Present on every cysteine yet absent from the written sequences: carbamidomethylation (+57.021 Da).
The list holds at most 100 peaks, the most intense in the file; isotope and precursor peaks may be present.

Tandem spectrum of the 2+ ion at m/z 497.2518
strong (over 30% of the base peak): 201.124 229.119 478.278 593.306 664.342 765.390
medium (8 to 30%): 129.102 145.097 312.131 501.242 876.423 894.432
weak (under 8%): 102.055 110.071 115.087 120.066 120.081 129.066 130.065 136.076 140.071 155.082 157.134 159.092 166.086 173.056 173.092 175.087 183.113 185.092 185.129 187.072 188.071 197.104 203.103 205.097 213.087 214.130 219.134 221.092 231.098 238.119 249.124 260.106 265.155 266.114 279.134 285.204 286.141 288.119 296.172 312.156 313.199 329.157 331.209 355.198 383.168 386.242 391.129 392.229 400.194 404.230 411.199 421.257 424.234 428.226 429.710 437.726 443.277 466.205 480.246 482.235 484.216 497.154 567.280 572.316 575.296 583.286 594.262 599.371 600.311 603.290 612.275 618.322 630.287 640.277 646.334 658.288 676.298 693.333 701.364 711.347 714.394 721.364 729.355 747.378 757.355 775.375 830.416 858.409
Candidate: VETADGRVF [confident]
Mods: none
Molecular formula: C43H68N12O15
Calculated mass: 992.4927 Da
Precursor mass error: -3.7 ppm
Matched intensity: 73%
Cleavages seen: 8 of 8
Protein: Succinate--CoA ligase [GDP-forming] subunit beta, mitochondrial (sucg-1, P53589)
Neutral mass: 992.489 Da
Order not fixed by the main ion series: none
Interpreted peaks: 102.06 imm E, 120.08 imm F, 145.10 int TA-CO, 155.08 int TA-H2O, 166.09 y(1)+, 173.06 int DG, 173.09 int TA, 187.07 int AD, 201.12 a(2)+, 203.10 int ET-CO, 213.09 int ET-H2O, 214.13 int GR, 229.12 b(2)+, 231.10 int ET, 265.16 y(2)+, 288.12 int TAD, 312.16 b(3)-H2O+, 313.20 int GRV, 329.16 int DGR, 400.19 int ADGR, 404.23 y(3)-NH3+, 421.26 y(3)+, 428.23 int DGRV, 478.28 y(4)+, 575.30 y(5)-H2O+, 593.31 y(5)+, 646.33 y(6)-H2O+, 664.34 y(6)+, 711.35 b(7)-H2O+, 729.36 b(7)+, 747.38 y(7)-H2O+, 765.39 y(7)+, 876.42 y(8)-H2O+, 894.43 y(8)+

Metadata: Species sampled: Caenorhabditis elegans. Meiotic nuclei isolated from young adults; anti-HA immunoprecipitation of SYP-4::HA, SDS-PAGE, in-gel trypsin or chymotrypsin digestion; nanoLC C18 (HSS T3) coupled to Orbitrap Fusion Lumos, positive mode, data-dependent MS/MS; Mascot search with phospho (STY). Conditions of this sample: strain: syp-4::ha(ie29); gfp::cosa-1(meIs8); genotype: HA-tagged SYP-4, GFP-tagged COSA-1; material: meiotic nuclei from germline; time: young adult (48 hours after L1); medium: peptone-enriched nematode growth medium with E. coli OP50; treatment: bait: anti-HA antibody (SYP-4::HA); extract: anti-HA immunoprecipitation, in-gel digestion. The digesting enzyme was chymotrypsin.